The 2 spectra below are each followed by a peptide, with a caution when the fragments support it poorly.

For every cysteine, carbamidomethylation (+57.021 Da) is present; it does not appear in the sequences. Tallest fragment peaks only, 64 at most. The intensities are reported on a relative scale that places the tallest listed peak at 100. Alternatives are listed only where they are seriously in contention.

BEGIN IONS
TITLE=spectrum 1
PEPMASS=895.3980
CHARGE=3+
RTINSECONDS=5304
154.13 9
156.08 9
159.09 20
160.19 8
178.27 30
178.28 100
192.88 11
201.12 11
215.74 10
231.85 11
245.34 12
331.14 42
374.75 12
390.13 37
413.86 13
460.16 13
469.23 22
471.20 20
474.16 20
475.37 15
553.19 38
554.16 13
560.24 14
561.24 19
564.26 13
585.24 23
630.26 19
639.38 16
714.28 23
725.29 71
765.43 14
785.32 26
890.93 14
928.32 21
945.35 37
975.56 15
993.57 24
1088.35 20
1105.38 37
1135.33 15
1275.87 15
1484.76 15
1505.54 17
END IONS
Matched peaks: y10^2+ 553.19, y10 1105.38, y9 945.35, y8 785.32, b10 993.57, y7 714.28, y6 585.24, y9-NH3 928.32, int(WGDD) 474.16, y5 471.20, y10-NH3 1088.35, imm W 159.09, y14 1505.54, b6 639.38, b10-H2O 975.56, b8-H2O 765.43, y1 156.08
First choice: IGIQNLGSPLWGDDICCAENGGNSH
Reliability: very likely
Other contenders: none found

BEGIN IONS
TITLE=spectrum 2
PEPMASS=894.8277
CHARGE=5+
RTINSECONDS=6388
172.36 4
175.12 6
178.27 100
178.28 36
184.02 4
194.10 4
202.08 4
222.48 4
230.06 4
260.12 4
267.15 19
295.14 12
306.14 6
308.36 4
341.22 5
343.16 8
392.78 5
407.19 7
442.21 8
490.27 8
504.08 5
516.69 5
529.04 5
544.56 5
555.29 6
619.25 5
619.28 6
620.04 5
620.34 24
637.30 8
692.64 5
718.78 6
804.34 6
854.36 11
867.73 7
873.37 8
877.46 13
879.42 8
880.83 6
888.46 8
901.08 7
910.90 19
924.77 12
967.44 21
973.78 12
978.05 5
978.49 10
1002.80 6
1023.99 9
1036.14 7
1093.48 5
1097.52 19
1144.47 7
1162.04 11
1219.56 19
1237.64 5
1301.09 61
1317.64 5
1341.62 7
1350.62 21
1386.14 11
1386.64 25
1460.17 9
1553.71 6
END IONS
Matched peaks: y20^2+ 1301.09, y22^2+ 13C 1386.64, y15^2+ 967.44, y21^2+ 1350.62, y17^2+ 1097.52, y19^2+ 1219.56, y14^2+ 910.90, a2 267.15, b2 295.14, y18^2+ 1162.04, y13^2+ 854.36, y22^2+ 1386.14, b8 978.49, y16^2+ 1023.99, b7 879.42, b5 637.30, int(IND) 343.16, y20^3+ 867.73, int(TSFA) 407.19, y21-H2O^2+ 1341.62, y8 1144.47, y25^3+ 1036.14, y25^2+ 1553.71, y1 175.12, int(SFA) 306.14, int(SN) 202.08
First choice: FFINDIEVASNITSFAVYDEFLLLTTHSHTCQCFCLR selected as M+1
Reliability: likely
Other contenders: FFINDIEVASN(deam)ITSFAVYDEFLLLTTHSHTCQCFCLR - long shot

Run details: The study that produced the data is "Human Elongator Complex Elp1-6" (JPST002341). Sample species: Homo sapiens. Sample details: material: purified recombinant Elongator complex ELP1-6 (expressed in insect cells); treatment: sulfo-SDA photo-crosslinking; extract: tryptic peptides of crosslinked complex gel band; fraction: size exclusion fraction 12. Proteins were subjected to digestion with trypsin. Instrument: Orbitrap Fusion Lumos.